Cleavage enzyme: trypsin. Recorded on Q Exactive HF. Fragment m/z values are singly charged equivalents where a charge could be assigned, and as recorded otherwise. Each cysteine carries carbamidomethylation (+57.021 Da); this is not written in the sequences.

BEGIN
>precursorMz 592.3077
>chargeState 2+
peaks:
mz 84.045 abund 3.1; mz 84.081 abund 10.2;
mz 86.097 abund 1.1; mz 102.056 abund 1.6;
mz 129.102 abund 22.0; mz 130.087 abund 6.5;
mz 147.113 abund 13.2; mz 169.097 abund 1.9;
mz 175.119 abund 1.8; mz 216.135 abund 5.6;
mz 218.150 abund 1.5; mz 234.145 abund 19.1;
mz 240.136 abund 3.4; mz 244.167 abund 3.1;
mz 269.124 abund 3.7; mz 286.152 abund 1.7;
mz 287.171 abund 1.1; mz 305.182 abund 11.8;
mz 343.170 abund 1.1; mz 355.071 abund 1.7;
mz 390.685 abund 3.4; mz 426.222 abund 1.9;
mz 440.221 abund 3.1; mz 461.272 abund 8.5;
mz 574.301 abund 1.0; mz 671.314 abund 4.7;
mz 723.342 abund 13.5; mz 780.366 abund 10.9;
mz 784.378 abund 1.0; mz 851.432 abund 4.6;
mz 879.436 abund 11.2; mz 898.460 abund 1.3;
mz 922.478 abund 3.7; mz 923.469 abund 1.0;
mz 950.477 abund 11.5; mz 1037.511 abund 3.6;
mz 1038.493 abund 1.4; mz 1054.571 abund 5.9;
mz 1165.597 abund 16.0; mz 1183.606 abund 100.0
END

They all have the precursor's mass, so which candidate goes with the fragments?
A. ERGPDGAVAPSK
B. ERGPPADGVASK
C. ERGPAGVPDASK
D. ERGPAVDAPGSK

Best fit: B
Compare the matched b and y ions: 9 for A, 15 for B, 11 for C and 9 for D.

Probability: 99%
What each peak is: 84.045 is Imm-E-H2O; 84.081 is Imm-K-NH3; 102.056 is a1; 129.102 is y1-H2O; 130.087 is y1-NH3; 147.113 is y1; 169.097 is int. PA; 216.135 is y2-H2O; 234.145 is y2; 269.124 is b2-NH3; 286.152 is b2; 287.171 is y3-H2O; 305.182 is y3; 343.170 is b3; 390.685 is b8^2+; 440.221 is b4; 461.272 is y5; 723.342 is b7; 780.366 is b8; 851.432 is a9; 879.436 is b9; 898.460 is y10; 922.478 is a10; 950.477 is b10; 1037.511 is b11; 1054.571 is y11; 1183.606 is precursor